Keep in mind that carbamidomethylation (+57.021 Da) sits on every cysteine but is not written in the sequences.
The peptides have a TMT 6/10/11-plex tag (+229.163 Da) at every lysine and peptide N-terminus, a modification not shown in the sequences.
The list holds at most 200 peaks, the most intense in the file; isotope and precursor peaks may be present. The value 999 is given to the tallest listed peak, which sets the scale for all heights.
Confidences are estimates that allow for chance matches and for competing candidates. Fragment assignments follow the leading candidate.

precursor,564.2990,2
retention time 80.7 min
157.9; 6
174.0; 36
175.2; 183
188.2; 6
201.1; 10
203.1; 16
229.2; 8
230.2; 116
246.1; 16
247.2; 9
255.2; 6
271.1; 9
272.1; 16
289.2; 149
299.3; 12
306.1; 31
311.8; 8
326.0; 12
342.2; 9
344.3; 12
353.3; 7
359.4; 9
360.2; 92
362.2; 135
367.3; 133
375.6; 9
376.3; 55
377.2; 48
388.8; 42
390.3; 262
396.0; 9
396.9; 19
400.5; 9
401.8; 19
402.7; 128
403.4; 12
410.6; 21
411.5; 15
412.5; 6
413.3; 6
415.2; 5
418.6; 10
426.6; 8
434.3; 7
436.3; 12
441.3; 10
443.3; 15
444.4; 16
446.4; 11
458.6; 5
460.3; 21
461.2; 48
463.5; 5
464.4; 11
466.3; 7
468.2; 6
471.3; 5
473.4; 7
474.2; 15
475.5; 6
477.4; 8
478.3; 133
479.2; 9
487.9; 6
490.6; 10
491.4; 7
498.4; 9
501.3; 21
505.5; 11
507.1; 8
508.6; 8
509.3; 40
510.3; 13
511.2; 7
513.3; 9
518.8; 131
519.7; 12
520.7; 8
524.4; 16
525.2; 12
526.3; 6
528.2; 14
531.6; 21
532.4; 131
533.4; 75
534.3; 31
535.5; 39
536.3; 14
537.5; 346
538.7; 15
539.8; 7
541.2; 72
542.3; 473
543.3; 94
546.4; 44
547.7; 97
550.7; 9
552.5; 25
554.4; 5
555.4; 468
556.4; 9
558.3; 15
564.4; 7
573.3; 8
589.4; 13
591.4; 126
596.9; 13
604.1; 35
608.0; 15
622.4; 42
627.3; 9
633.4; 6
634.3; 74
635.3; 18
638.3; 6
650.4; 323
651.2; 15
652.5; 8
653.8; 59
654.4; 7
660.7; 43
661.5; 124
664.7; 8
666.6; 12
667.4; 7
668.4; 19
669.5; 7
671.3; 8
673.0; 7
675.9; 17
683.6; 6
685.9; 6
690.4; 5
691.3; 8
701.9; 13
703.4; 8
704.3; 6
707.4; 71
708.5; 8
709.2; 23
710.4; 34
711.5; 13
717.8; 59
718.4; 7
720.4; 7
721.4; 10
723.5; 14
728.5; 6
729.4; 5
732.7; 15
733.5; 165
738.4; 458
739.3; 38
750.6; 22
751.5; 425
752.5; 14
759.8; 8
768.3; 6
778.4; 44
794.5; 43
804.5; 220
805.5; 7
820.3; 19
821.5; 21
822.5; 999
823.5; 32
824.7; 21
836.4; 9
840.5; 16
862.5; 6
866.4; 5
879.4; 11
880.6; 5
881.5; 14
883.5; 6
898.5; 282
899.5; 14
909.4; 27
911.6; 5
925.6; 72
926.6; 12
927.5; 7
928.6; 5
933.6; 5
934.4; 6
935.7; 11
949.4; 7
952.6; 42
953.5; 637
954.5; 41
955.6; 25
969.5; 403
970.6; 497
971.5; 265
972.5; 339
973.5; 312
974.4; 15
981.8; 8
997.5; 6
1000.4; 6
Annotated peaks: 175.2 y1 +R, 306.1 y2 +M, 377.2 y3 +A, 478.3 y4 +T, 591.4 y5 +L, 738.4 y6 +F, 390.3 b1 +C, 537.5 b2 +F, 650.4 b3 +L, 751.5 b4 +T, 822.5 b5 +A, 953.5 b6 +M, 289.2 y2-NH3, 360.2 y3-NH3, 460.3 y4-H2O, 461.2 y4-NH3, 733.5 b4-H2O, 804.5 b5-H2O, 362.2 a1, 509.3 a2, 622.4 a3, 794.5 a5, 925.6 a6, 555.4 parent-H2O++, 479.2 y4 isotope, 739.3 y6 isotope, 752.5 b4 isotope, 805.5 b5-H2O isotope, 823.5 b5 isotope, 954.5 b6 isotope
Peptide: CFLTAMR (0.99)
Elemental formula: C46[13C]4H83N12[15N]O12S2 | Backbone bonds with an ion: 6 of 6 | Source protein: E3 ubiquitin-protein ligase RNF138 (RNF138, Q8WVD3) | Location: 42-48 | Protein's organism: Homo sapiens | Measured neutral mass: 1126.583 Da | Residues whose order the peaks leave open: none

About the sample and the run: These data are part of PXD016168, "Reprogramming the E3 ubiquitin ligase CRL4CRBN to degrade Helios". Species sampled: Homo sapiens. Sample details: run type: fraction series; strain: Jurkat; material: cells; health: T-cell acute lymphoblastic leukemia cell line; time: 4 hours; tmt channels: vehicle (DMSO) x3, ALV1 1 µM, ALV2 1 µM; fraction: 23. The peptides come from proteins digested with trypsin. Fragment spectra were generated by CID and measured on Orbitrap Fusion Lumos. Fragment m/z values are accurate only to about 0.5.